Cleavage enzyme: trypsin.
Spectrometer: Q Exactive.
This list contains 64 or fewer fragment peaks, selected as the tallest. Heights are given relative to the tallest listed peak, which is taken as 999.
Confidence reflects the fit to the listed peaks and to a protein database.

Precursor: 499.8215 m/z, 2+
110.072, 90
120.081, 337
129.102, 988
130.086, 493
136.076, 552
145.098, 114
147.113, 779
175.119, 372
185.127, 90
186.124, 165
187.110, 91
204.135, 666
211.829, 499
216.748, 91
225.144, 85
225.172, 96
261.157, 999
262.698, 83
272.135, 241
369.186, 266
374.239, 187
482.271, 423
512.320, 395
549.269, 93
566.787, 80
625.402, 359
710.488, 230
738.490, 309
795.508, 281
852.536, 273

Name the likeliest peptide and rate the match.
* RLIELLGGK | 99%

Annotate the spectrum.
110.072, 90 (?)
120.081, 337 (?)
129.102, 988 (y1-H2O)
130.086, 493 (y1-NH3)
136.076, 552 (?)
145.098, 114 (?)
147.113, 779 (y1)
175.119, 372 (?)
185.127, 90 (?)
186.124, 165 (y2-H2O)
187.110, 91 (y2-NH3)
204.135, 666 (y2)
211.829, 499 (?)
216.748, 91 (?)
225.144, 85 (?)
225.172, 96 (?)
261.157, 999 (y3)
262.698, 83 (?)
272.135, 241 (?)
369.186, 266 (?)
374.239, 187 (y4)
482.271, 423 (?)
512.320, 395 (b4)
549.269, 93 (?)
566.787, 80 (?)
625.402, 359 (b5)
710.488, 230 (?)
738.490, 309 (b6)
795.508, 281 (b7)
852.536, 273 (b8)

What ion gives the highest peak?
m/z 261.157 is due to y3, that is, the last 3 residues (GGK), charge 1+.

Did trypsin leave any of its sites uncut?
Uncut after R1; total 1.